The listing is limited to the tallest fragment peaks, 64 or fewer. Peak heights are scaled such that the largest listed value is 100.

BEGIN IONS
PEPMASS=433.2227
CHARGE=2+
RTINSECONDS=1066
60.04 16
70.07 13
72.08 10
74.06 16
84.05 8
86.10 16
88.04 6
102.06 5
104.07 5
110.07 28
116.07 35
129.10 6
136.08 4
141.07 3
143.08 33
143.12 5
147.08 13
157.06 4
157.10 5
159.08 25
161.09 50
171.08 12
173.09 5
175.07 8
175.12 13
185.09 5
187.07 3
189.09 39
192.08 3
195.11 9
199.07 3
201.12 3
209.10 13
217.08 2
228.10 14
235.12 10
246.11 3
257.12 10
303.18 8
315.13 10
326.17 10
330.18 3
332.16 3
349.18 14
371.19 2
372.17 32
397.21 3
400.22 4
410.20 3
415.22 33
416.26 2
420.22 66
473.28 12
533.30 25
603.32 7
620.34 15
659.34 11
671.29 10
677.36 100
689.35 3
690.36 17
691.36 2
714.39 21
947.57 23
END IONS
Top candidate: STGSIASSR
Match probability: 99%
Modifications: none | Elemental formula: C33H60N12O15 | Precursor mass error: +0.9 ppm | Cleavages seen: 6 of 8 | Protein's organism: Homo sapiens | Measured neutral mass: 864.431 Da
Peaks accounted for: a1 60.04, T immonium 74.06, L/I immonium 86.10, int(TG-H2O) 141.07, int(SS-CO) 147.08, int(SS-H2O) 157.06, int(TG) 159.08, a2 161.09, b2-H2O 171.08, int(SS) 175.07, y1 175.12, b2 189.09, int(SI) 201.12, b3-H2O 228.10, b3 246.11, b4-H2O 315.13, y7-H2O++ 330.18, y3-NH3 332.16, y3 349.18, y4 420.22, y5 533.30, y6 620.34, y7 677.36

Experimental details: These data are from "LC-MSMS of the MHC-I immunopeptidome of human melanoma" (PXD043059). Organism: Homo sapiens. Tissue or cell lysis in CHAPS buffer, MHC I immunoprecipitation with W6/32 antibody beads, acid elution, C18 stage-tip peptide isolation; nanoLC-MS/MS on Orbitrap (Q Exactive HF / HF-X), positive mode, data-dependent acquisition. These peptides were analyzed without prior protease digestion.